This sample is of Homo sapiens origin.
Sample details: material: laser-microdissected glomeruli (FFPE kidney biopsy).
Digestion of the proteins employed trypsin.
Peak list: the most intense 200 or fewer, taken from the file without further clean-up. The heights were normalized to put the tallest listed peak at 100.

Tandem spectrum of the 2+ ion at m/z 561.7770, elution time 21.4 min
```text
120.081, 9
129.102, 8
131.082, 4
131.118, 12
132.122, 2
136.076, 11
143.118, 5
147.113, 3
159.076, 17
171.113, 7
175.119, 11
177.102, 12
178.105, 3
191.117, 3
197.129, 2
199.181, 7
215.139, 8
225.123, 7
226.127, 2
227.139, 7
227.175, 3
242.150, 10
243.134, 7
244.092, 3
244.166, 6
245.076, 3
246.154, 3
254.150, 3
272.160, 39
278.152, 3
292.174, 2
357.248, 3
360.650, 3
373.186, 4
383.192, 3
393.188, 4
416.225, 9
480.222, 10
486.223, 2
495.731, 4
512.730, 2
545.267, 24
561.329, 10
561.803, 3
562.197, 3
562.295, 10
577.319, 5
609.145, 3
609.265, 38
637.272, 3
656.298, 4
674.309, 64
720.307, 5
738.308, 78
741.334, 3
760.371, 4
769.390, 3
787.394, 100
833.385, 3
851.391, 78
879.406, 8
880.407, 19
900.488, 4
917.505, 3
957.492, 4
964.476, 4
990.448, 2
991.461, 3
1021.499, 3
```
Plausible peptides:
1. TGILEESM[+15.9949]AR [almost certain, 99%]
Calculated monoisotopic mass: 1121.5387 Da; Precursor error: +0.7 ppm; Intensity explained: 73%; Protein's organism: Homo sapiens; Precursor neutral mass: 1121.539 Da; Residues the ladder does not order: none
Fragment annotation: a2 131.082, internal GI-CO 143.118, b2 159.076, internal GI 171.113, y1 175.119, internal IL-CO 199.181, internal LE-CO 215.139, internal LE-H2O 225.123, internal LE-H2O 13C 226.127, internal IL 227.175, internal LE 243.134, a3 244.166, y2 246.154, b3-H2O 254.150, b3 272.160, y6-H2O^2 360.650, y3 393.188, y4-CH4SO 416.225, y4 480.222, y5-CH4SO 545.267, y5 609.265, y6-CH4SO 674.309, y6 738.308, y7-CH4SO 787.394, y7-H2O 833.385, y7 851.391, y9-CH4SO 957.492, y8 964.476, y9 1021.499